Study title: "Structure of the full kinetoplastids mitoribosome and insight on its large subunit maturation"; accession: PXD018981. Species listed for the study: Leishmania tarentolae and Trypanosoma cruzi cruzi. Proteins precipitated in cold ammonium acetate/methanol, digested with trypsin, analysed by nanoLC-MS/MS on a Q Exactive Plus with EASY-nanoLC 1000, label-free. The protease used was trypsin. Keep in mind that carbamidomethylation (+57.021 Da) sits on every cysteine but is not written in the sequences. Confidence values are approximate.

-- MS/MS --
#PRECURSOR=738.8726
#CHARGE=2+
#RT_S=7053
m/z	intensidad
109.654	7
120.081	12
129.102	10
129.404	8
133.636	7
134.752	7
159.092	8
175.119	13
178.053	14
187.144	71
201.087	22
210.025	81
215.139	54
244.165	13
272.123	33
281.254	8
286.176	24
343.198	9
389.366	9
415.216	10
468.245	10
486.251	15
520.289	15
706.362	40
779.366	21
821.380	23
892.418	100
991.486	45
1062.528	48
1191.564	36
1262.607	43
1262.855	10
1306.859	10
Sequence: TLAEAVAN[+0.9840]GEMTLR (near certain)
Calculated mass: 1475.7290 Da | Share of listed intensity explained: 72% | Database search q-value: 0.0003
Annotated peaks: 892.418 y8 | 187.144 a2 | 215.139 b2 | 1062.528 y10 | 991.486 y9 | 1262.607 y12 | 706.362 y6 | 1191.564 y11 | 272.123 internal AEA | 286.176 b3 | 821.380 y7 | 201.087 internal AE | 520.289 y4 | 486.251 b5 | 175.119 y1 | 468.245 b5-18 | 415.216 b4